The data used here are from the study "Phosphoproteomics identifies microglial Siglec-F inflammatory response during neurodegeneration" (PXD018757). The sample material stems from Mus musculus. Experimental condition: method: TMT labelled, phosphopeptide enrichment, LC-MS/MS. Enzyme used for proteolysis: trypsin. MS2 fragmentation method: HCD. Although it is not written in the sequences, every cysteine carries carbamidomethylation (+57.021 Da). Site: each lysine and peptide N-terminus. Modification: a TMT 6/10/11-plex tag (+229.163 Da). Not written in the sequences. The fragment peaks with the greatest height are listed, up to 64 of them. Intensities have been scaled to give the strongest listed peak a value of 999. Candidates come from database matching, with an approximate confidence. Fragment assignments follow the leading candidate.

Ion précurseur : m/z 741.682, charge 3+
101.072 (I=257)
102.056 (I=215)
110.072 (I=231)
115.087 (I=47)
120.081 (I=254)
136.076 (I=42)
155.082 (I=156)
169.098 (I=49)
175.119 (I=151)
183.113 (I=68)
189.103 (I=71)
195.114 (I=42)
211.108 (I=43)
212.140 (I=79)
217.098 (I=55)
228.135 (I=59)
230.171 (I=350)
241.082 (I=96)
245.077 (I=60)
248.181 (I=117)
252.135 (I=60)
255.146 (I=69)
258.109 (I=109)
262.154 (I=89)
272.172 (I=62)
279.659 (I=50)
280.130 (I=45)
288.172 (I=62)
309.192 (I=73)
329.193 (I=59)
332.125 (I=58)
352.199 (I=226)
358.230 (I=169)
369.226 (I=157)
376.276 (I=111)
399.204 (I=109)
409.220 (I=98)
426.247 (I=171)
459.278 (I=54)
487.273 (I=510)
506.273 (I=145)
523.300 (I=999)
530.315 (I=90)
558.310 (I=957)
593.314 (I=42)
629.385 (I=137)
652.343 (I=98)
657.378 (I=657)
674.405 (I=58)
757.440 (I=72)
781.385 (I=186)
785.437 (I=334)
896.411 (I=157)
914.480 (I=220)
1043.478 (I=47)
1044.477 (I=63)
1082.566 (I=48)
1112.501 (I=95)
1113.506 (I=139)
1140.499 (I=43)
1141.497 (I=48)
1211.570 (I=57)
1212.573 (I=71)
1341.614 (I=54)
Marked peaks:
- 101.072: Imm-Q
- 102.056: Imm-E
- 120.081: Imm-F
- 155.082: int(PG)
- 175.119: y1
- 195.114: int(PP)
- 228.135: int(VQ)
- 230.171: tag ion
- 245.077: int(DE)
- 252.135: int(PGP)
- 255.146: y2-NH3
- 258.109: int(QE)
- 262.154: y5++
- 272.172: y2
- 352.199: y3-NH3
- 358.230: b1
- 369.226: y3
- 409.220: y4-NH3
- 426.247: y4
- 459.278: a2
- 487.273: b2
- 506.273: y5-NH3
- 523.300: y5
- 530.315: a3
- 558.310: b3
- 629.385: a4
- 652.343: y6
- 657.378: b4
- 757.440: a5
- 781.385: y7
- 785.437: b5
- 896.411: y8
- 914.480: b6
- 1043.478: y9
- 1082.566: b8-H3PO4
- 1112.501: y10-H3PO4
- 1211.570: y11-H3PO4
- 1212.573: y11-H3PO4 M+1
Ranking:
#1 QEAVQEVS[Phospho]FDEEPGPPR [very strong]
Elemental formula: C90[13C]4H145N23[15N]O36P; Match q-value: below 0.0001; Protein's organism: Mus musculus; Precursor neutral mass: 2222.024 Da